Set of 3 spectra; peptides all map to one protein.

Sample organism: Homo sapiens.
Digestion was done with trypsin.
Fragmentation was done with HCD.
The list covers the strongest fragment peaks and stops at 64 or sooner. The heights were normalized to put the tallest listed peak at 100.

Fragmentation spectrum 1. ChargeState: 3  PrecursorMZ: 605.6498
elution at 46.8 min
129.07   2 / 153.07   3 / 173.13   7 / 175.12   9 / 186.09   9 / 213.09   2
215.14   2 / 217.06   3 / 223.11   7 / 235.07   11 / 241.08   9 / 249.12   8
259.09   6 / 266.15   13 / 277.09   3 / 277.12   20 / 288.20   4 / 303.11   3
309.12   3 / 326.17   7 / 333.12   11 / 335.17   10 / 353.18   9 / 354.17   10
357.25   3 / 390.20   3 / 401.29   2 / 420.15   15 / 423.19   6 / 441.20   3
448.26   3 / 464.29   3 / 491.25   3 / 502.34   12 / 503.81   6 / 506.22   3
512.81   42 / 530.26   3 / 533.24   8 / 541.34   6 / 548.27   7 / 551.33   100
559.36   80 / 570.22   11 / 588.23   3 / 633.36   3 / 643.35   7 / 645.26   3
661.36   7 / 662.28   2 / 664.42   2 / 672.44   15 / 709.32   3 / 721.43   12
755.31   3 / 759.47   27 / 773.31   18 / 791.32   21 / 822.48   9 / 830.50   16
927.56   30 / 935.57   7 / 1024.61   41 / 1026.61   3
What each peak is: 175.12 y1 +R | 288.20 y2 +L | 401.29 y3 +L | 502.34 y4 +T | 559.36 y5 +G | 672.44 y6 +L | 759.47 y7 +S | 830.50 y8 +A | 927.56 y9 +P | 464.29 y9^2 | 1024.61 y10 +P | 512.81 y10^2 | 259.09 b2 +EE | 791.32 b7 | 541.34 y5-18 | 503.81 y10-18^2 | 241.08 b2-18 | 354.17 b3-18 | 441.20 b4-18 | 588.23 b5-18 | 773.31 b7-18 | 186.09 internal GQ | 215.14 internal TL | 217.06 internal SM[+15.9949]-18 | 235.07 internal SM[+15.9949] | 266.15 internal PPA | 333.12 internal M[+15.9949]GQ | 353.18 internal PPAS | 420.15 internal SM[+15.9949]GQ
First choice: EELSM[+15.9949]GQPPASLGTLLR, 99%

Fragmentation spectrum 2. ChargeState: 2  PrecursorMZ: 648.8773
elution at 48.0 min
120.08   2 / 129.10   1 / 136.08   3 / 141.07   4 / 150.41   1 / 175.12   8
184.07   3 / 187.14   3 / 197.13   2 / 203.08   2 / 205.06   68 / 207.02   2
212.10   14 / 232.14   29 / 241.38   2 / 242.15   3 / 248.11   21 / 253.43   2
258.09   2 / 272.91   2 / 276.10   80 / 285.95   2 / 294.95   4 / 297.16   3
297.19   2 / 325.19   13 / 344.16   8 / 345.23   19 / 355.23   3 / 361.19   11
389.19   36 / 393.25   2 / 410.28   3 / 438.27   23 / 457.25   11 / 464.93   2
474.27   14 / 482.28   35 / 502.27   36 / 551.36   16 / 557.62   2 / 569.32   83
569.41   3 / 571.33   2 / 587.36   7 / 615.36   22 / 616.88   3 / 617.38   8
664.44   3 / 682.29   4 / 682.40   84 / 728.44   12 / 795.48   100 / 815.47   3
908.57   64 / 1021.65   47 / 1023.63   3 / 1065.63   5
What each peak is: 175.12 y1 +R | 232.14 y2 +G | 345.23 y3 +L | 482.28 y4 +H | 569.32 y5 +S | 682.40 y6 +L | 795.48 y7 +L | 908.57 y8 +L | 1021.65 y9 +L | 205.06 b2 +M[+15.9949]G | 276.10 b3 +A | 389.19 b4 +L | 502.27 b5 +L | 615.36 b6 +L | 728.44 b7 +L | 815.47 b8 +S | 141.07 b2-64 | 212.10 b3-64 | 258.09 b3-18 | 325.19 b4-64 | 438.27 b5-64 | 551.36 b6-64 | 664.44 b7-64 | 248.11 a3 | 361.19 a4 | 474.27 a5 | 587.36 a6 | 616.88 precursor-64^2 | 242.15 internal GAL | 355.23 internal GALL
First choice: M[+15.9949]GALLLLSHLGR, 99%

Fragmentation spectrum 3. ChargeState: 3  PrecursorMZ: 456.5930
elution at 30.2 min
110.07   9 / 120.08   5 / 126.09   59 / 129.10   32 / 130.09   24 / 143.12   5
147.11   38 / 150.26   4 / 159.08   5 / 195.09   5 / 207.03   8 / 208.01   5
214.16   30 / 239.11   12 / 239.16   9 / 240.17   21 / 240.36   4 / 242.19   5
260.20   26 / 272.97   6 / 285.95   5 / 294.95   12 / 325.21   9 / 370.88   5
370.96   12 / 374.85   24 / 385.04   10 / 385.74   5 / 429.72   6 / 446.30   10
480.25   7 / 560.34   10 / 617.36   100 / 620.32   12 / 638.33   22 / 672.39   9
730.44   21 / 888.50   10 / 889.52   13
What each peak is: 147.11 y1 +K | 260.20 y2 +L | 446.30 y4 +SV | 560.34 y5 +N | 617.36 y6 +G | 730.44 y7 +L | 888.50 y9 +GT | 480.25 b4 | 638.33 b6 +GT | 129.10 y1-18 | 130.09 y1-17 | 242.19 y2-18 | 620.32 b6-18 | 143.12 a1 | 214.16 a2 | 159.08 internal GT | 195.09 internal HG | 239.11 internal TH | 110.07 Imm-H
First choice: [+42.0106]-KATHGTLGNSVLK, 99%

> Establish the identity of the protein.
Solute carrier family 22 member 12 (SLC22A12, Q96S37).

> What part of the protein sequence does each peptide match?
EELSMGQPPASLGTLLR (326-342), MGALLLLSHLGR (394-405), KATHGTLGNSVLK (537-549).

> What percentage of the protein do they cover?
Sequence coverage: 42/553 residues, 8%.